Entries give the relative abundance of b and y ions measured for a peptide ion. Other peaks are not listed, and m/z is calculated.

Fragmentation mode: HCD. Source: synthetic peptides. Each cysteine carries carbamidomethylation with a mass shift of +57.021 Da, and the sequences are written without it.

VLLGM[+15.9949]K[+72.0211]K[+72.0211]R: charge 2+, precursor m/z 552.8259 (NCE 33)
175.119 : 20 <y1>, 213.160 : 64 <b2>, 326.244 : 2 <b3>, 361.697 : 7 <y4^2>, 375.235 : 8 <y2>, 383.265 : 1 <b4>, 390.208 : 12 <y5^2>, 446.750 : 30 <y6^2>
503.292 : 5 <y7^2>, 575.351 : 21 <y3>, 722.387 : 13 <y4>, 779.408 : 100 <y5>, 892.492 : 83 <y6>, 1005.576 : 9 <y7>

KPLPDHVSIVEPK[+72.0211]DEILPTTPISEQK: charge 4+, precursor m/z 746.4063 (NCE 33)
147.113 : 2 <y1>, 226.155 : 2 <b2>, 275.171 : 3 <y2>, 339.239 : 3 <b3>, 344.692 : 2 <b6^2>, 351.195 : 7 <y6^2>, 394.227 : 2 <b7^2>, 404.214 : 3 <y3>
437.743 : 7 <b8^2>, 438.247 : 1 <b12^3>, 491.246 : 11 <y4>, 494.285 : 8 <b9^2>, 500.769 : 20 <y9^2>, 543.294 : 2 <b14^3>, 543.819 : 12 <b10^2>, 551.319 : 3 <b5>
557.311 : 3 <y10^2>, 604.330 : 2 <y5>, 608.340 : 33 <b11^2>, 656.867 : 6 <b12^2>, 688.378 : 5 <b6>, 701.383 : 41 <y6>, 756.925 : 11 <b13^2>, 787.446 : 5 <b7>
802.430 : 17 <y7>, 814.438 : 20 <b14^2>, 874.478 : 2 <b8>, 878.959 : 40 <b15^2>, 903.478 : 13 <y8>, 903.485 : 13 <b24^3>, 935.501 : 15 <b16^2>, 987.562 : 10 <b9>
992.044 : 5 <b17^2>, 1000.531 : 100 <y9>, 1086.631 : 14 <b10>, 1113.615 : 12 <y10>, 1215.673 : 56 <b11>, 1216.650 : 33 <y21^2>, 1226.699 : 3 <y11>

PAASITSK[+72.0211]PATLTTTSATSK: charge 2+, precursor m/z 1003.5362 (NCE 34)
147.113 : 9 <y1>, 169.097 : 31 <b2>, 234.145 : 6 <y2>, 240.134 : 36 <b3>, 327.166 : 40 <b4>, 335.193 : 8 <y3>, 406.230 : 4 <y4>, 440.250 : 10 <b5>
493.262 : 9 <y5>, 541.290 : 9 <y11^2>, 541.298 : 9 <b6>, 549.295 : 6 <b11^2>, 594.309 : 7 <y6>, 695.357 : 12 <y7>, 796.405 : 17 <y8>, 828.446 : 18 <b8>
909.489 : 8 <y9>, 1010.536 : 9 <y10>, 1081.573 : 5 <y11>, 1178.626 : 100 <y12>, 1378.742 : 9 <y13>, 1465.774 : 16 <y14>, 1566.822 : 21 <y15>, 1679.906 : 4 <y16>
1766.938 : 3 <y17>

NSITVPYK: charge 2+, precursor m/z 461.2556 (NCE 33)
147.113 : 13 <y1>, 202.082 : 21 <b2>, 304.176 : 1 <y5^2>, 310.176 : 13 <y2>, 315.166 : 5 <b3>, 404.234 : 1 <y7^2>, 407.229 : 100 <y3>, 416.214 : 1 <b4>
506.297 : 10 <y4>, 607.345 : 24 <y5>, 720.429 : 10 <y6>, 807.461 : 4 <y7>

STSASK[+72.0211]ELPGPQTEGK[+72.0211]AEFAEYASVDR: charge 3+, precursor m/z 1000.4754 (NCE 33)
175.119 : 61 <y1>, 290.146 : 14 <y2>, 476.246 : 49 <y4>, 547.283 : 19 <y5>, 710.347 : 56 <y6>, 763.347 : 17 <b7>, 839.389 : 72 <y7>, 876.431 : 17 <b8>
910.427 : 58 <y8>, 1057.495 : 63 <y9>, 1062.498 : 51 <y19^2>, 1186.537 : 73 <y10>, 1257.575 : 100 <y11>, 1514.712 : 44 <y13>

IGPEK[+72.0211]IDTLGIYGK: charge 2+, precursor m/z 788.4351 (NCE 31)
147.113 : 100 <y1>, 171.113 : 30 <b2>, 204.134 : 66 <y2>, 268.166 : 11 <b3>, 367.198 : 88 <y3>, 397.208 : 22 <b4>, 463.745 : 1 <b8^2>, 480.282 : 22 <y4>
520.287 : 10 <b9^2>, 537.303 : 46 <y5>, 590.335 : 10 <y10^2>, 597.324 : 42 <b5>, 650.387 : 12 <y6>, 703.382 : 73 <y12^2>, 710.408 : 5 <b6>, 715.382 : 3 <b13^2>
731.893 : 24 <y13^2>, 751.435 : 25 <y7>, 825.435 : 10 <b7>, 866.462 : 89 <y8>, 926.483 : 12 <b8>, 979.546 : 61 <y9>, 1039.567 : 9 <b9>, 1096.589 : 5 <b10>
1179.662 : 30 <y10>, 1308.705 : 13 <y11>, 1405.757 : 3 <y12>, 1462.779 : 3 <y13>

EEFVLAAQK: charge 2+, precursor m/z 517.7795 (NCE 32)
147.113 : 18 <y1>, 259.092 : 38 <b2>, 265.668 : 1 <y5^2>, 275.171 : 17 <y2>, 315.203 : 4 <y6^2>, 346.208 : 32 <y3>, 388.737 : 1 <y7^2>, 406.161 : 10 <b3>
417.246 : 62 <y4>, 530.330 : 100 <y5>, 629.398 : 36 <y6>, 760.388 : 2 <b7>, 776.466 : 36 <y7>, 905.509 : 1 <y8>

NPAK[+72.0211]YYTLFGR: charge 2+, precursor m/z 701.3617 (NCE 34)
175.119 : 10 <y1>, 212.103 : 31 <b2>, 232.140 : 9 <y2>, 283.140 : 18 <b3>, 379.209 : 14 <y3>, 483.256 : 8 <b4>, 492.293 : 9 <y4>, 593.341 : 25 <y5>
644.340 : 9 <y10^2>, 646.320 : 2 <b5>, 756.404 : 61 <y6>, 919.467 : 100 <y7>, 1119.583 : 68 <y8>, 1190.620 : 31 <y9>, 1287.673 : 2 <y10>

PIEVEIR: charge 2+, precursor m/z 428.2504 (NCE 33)
175.119 : 31 <y1>, 211.144 : 23 <b2>, 258.661 : 1 <y4^2>, 288.203 : 52 <y2>, 340.187 : 10 <b3>, 417.246 : 9 <y3>, 439.255 : 2 <b4>, 516.314 : 37 <y4>
568.298 : 1 <b5>, 645.357 : 100 <y5>, 758.441 : 94 <y6>